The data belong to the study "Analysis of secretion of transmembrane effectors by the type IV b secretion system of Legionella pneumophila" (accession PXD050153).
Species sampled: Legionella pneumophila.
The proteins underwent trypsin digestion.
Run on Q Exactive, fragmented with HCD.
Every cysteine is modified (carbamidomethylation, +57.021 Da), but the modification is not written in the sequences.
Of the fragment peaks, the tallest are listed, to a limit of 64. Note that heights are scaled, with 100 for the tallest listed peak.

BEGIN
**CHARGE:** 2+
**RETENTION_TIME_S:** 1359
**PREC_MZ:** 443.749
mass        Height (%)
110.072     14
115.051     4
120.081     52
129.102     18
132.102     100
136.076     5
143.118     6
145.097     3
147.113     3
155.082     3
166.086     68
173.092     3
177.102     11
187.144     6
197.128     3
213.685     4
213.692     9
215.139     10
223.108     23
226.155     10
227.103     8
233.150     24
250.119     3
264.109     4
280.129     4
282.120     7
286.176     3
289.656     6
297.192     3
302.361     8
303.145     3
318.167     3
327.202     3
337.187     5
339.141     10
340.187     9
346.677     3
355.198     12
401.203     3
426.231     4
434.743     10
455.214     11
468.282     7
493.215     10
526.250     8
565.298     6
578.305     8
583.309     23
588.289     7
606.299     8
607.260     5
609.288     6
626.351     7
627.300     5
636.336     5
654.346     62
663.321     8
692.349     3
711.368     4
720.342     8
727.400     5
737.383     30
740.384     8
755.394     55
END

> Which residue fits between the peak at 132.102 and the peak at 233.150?
gap=101.048; residue=threonine (T); residue mass=101.048

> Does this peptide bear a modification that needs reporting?
No, none.

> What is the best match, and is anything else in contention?
KPELDATL (99%)

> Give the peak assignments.
132.10 [y1]; 654.35 [b6]; 755.39 [b7]; 737.38 [b7-H2O]; 233.15 [y2]; 583.31 [b5]; 355.20 [b3]; 455.21 [int PELD]; 215.14 [y2-H2O]; 226.16 [b2]; 434.74 [prec-H2O^2]; 340.19 [int PEL]; 526.25 [int PELDA]; 227.10 [int PE]; 740.38 [y7-H2O]; 626.35 [a6]; 468.28 [b4]; 565.30 [b5-H2O]; 337.19 [b3-H2O]; 727.40 [a7]; 627.30 [int PELDAT]; 636.34 [b6-H2O]; 145.10 [int AT-CO]; 173.09 [int AT]; 286.18 [y3-H2O]; 155.08 [int AT-H2O]; 327.20 [a3]; 401.20 [y4-H2O]

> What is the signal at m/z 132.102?
The ion y1 accounts for m/z 132.102: the last residue (L), charge 1+.